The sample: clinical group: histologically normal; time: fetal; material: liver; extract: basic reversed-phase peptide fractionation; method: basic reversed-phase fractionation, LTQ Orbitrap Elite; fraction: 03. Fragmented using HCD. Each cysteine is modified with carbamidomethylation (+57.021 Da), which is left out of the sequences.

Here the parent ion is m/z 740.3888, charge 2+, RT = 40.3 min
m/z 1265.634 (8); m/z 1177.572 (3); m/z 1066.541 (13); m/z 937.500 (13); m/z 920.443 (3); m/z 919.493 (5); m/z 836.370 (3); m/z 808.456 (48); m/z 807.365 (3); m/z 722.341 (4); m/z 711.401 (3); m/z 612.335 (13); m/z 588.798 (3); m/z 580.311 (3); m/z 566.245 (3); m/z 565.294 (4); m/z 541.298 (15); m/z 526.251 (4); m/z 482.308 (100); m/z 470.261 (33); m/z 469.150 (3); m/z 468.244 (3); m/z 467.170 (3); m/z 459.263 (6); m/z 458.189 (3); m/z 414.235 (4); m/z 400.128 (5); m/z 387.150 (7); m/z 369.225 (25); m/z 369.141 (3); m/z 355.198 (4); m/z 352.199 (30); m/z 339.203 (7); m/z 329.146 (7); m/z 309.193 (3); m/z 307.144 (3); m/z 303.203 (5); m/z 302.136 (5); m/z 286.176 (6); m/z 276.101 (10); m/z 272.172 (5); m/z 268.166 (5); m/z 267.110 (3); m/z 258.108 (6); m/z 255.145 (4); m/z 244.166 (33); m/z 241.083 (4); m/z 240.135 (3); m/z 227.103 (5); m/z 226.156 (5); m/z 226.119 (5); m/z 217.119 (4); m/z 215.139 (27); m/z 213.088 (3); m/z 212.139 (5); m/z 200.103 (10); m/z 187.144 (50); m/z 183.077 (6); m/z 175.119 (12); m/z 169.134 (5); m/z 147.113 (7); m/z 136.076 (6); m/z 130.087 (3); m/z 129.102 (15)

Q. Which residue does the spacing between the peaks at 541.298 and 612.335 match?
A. The spacing comes out at 71.037. That corresponds to alanine (A), residue mass 71.037.

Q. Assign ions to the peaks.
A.
147.11: y(1)
244.17: y(2)
470.26: y(4)
541.30: y(5)
612.34: y(6)
711.40: y(7)
808.46: y(8)
937.50: y(9)
1066.54: y(10)
1265.63: y(12)
215.14: b(2)
286.18: b(3)
414.24: b(4)
129.10: y(1)-H2O
130.09: y(1)-NH3
226.16: y(2)-H2O
355.20: y(3)-H2O
919.49: y(9)-H2O
1177.57: y(11)-NH3
588.80: y(11)-H2O++
268.17: b(3)-H2O
526.25: b(5)-NH3
187.14: a(2)
200.10: internal AQ
227.10: internal EP
240.14: internal AAP
258.11: internal QE
329.15: internal AQE
339.20: internal PVAA
369.14: internal QEE-H2O
387.15: internal QEE
458.19: internal AQEE
565.29: internal PVAAPE

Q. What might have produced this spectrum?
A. TLAQEEPVAAPEPK
Match probability: 99%
Competing matches: none

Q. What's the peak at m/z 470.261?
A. Peak m/z 470.261 -> y(4): the last 4 residues (PEPK), charge 1+.

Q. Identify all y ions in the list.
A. y1, y2, y4, y5, y6, y7, y8, y9, y10 and y12.

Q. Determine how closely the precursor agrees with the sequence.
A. The mass error is +0.9 ppm, as the calculated m/z is 740.3881.